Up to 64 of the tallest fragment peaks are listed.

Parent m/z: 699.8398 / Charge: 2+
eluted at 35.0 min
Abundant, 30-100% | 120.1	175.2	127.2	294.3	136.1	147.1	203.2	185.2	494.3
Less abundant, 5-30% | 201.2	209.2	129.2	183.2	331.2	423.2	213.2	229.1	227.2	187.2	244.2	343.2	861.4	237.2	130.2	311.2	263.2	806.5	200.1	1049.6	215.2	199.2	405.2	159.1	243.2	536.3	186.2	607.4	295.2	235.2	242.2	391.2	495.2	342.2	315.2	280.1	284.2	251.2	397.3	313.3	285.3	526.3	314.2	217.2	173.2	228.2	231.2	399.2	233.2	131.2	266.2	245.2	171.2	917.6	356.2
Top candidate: AMFDQAQIAEFK, 0.99
Mods: none
Elemental formula: C63H95N15O19S
Theoretical neutral mass: 1397.6649 Da
Precursor error: +0.1 ppm
Cleavages seen: 8 of 11
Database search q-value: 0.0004
From protein: Myosin regulatory light chain sqh (550973, A0A7M7TFL6)
Protein's organism: Apis mellifera
Specificity: one end was not made by the enzyme
Fragment ions: {"imm(F)": 120.1, "y1-H2O": 129.2, "y1": 147.1, "a2": 175.2, "b2-H2O": 185.2, "b2": 203.2, "y2": 294.3, "y3-H2O": 405.2, "y3": 423.2, "y4": 494.3, "y4 iso1": 495.2, "y5": 607.4, "y7": 806.5, "y9": 1049.6}

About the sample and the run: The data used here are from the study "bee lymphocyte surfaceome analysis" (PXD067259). This one is from Apis mellifera. The study maps the cell surface proteome (surfaceome) of honey bee hemocytes to catalogue proteins that mediate immune cell interactions. Hemocytes were shaved with trypsin to release surface peptides, which were analysed by shotgun proteomics alongside transcriptomics. Recorded for this sample: material: hemocytes; extract: cell-surface tryptic shaving peptides. The proteins underwent trypsin digestion. The instrument in this experiment was Orbitrap Exploris 240; ions were fragmented by HCD. Fragments were measured at unit resolution, so match them within 0.5 m/z.